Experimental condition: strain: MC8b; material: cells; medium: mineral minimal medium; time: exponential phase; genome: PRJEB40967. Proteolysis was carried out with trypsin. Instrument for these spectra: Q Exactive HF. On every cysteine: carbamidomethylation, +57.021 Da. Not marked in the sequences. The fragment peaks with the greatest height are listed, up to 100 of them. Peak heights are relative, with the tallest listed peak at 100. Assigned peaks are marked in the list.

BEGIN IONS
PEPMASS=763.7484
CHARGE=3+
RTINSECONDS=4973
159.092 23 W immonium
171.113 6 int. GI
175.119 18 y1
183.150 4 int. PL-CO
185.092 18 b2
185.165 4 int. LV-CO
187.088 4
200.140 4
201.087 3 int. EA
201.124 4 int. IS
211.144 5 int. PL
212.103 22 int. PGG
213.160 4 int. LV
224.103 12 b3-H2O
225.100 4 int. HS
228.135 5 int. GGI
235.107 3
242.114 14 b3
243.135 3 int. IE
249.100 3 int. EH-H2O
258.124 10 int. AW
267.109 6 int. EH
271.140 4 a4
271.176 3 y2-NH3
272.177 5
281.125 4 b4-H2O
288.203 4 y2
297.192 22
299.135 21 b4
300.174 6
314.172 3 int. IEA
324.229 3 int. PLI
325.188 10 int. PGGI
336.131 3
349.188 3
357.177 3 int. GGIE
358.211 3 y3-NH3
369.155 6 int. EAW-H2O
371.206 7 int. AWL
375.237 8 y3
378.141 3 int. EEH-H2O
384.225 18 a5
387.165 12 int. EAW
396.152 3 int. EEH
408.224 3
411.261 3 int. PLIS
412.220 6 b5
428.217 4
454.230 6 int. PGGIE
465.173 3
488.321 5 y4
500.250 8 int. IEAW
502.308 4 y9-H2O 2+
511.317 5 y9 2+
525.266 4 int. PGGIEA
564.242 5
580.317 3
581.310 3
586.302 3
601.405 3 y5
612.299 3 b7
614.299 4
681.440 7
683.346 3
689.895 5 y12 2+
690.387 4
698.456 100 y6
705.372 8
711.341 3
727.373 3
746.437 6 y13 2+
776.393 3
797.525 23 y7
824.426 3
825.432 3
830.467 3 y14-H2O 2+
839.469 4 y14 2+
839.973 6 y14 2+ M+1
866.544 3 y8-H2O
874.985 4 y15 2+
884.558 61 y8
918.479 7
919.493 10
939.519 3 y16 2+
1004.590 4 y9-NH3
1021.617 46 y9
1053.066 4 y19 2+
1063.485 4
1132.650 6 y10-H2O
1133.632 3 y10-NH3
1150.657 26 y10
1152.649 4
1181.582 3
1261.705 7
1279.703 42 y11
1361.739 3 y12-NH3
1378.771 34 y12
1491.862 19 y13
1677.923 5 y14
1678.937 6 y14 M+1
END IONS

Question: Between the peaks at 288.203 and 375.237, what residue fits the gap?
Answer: The observed gap, 87.034, agrees with the residue mass of serine (S), 87.032.

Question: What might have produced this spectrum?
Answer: SPGGIEAWLVEEHSVPLISLR
Conf.: 99%

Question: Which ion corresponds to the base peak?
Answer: m/z 698.456 = y6; the last 6 residues (PLISLR), charge 1+.

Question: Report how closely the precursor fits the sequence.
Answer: Calculated m/z: 763.7461; error: +3.0 ppm.